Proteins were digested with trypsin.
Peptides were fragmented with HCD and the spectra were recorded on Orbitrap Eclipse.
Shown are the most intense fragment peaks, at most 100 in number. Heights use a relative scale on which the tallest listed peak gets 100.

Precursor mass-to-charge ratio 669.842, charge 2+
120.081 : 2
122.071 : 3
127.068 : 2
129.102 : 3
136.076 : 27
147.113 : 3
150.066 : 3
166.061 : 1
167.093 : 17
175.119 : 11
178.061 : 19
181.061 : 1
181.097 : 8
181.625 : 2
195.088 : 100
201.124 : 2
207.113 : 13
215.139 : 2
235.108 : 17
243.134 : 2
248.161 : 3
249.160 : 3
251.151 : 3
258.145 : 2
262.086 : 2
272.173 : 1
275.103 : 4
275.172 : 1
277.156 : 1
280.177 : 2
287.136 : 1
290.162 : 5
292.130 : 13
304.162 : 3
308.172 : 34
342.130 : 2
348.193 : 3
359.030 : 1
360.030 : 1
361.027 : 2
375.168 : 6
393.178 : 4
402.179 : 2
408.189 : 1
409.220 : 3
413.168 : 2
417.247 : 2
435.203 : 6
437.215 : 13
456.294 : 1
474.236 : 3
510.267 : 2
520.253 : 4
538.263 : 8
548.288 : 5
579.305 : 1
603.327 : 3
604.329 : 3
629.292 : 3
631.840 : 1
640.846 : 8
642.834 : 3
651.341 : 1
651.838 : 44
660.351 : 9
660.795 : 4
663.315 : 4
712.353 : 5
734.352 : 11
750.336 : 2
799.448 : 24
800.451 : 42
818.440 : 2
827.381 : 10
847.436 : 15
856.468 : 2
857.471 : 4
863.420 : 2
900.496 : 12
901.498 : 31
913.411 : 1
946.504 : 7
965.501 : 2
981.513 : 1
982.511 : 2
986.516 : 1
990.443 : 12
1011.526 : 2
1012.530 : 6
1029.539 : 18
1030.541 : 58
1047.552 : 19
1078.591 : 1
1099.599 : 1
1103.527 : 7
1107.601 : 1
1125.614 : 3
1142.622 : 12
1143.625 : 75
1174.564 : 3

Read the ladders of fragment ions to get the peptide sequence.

The precursor at m/z 669.842, charge 2+, has a neutral mass of 1337.669 Da.

y ions in order from the C-terminus, measured from water plus a proton (19.018):
y1 147.113: +128.095 = K
y2 275.172: +128.059 = Q
y3 435.203: +160.031 = C(+57.02)
y4 548.288: +113.085 = L/I
y5 663.315: +115.027 = D
y6 734.352: +71.037 = A
y7 847.436: +113.084 = L/I
y8 946.504: +99.068 = V
y9 1047.552: +101.048 = T
From the final y ion to the full peptide (MH+): 291.12 = a gap consistent with Q + Y

b ions: N-terminus first, starting mass one proton (1.007):
b2 292.130: +291.123 = a gap consistent with Q + Y
b3 393.178: +101.048 = T

So far the sequence reads {291.123}TVLADLC(cam)QK, with masses in place of the unread parts. Each L may be isoleucine.

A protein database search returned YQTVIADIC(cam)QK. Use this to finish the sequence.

291.123 Da is YQ, whose residues add up to 291.122.
The peptide's calculated mass is 1337.665 Da.

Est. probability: 0.99
Assigned peaks: 147.11 = y1; 275.17 = y2; 435.20 = y3; 548.29 = y4; 663.32 = y5; 734.35 = y6; 847.44 = y7; 946.50 = y8; 1047.55 = y9; 292.13 = b2; 393.18 = b3; 129.10 = y1-H2O; 258.15 = y2-NH3; 1029.54 = y9-H2O; 579.31 = y10-H2O++; 275.10 = b2-NH3; 375.17 = b3-H2O; 474.24 = b4-H2O; 1174.56 = b10-H2O; 402.18 = int. IC(cam)Q; 136.08 = imm. Y
Probably co-isolated: GHLETPVWIER, charge 2, m/z 668.85; its peaks: 175.12 = y1; 195.09 = b2; 304.16 = y2; 308.17 = b3; 417.25 = y3; 437.22 = b4; 538.26 = b5; 603.33 = y4; 799.45 = y6; 900.50 = y7; 1142.62 = y9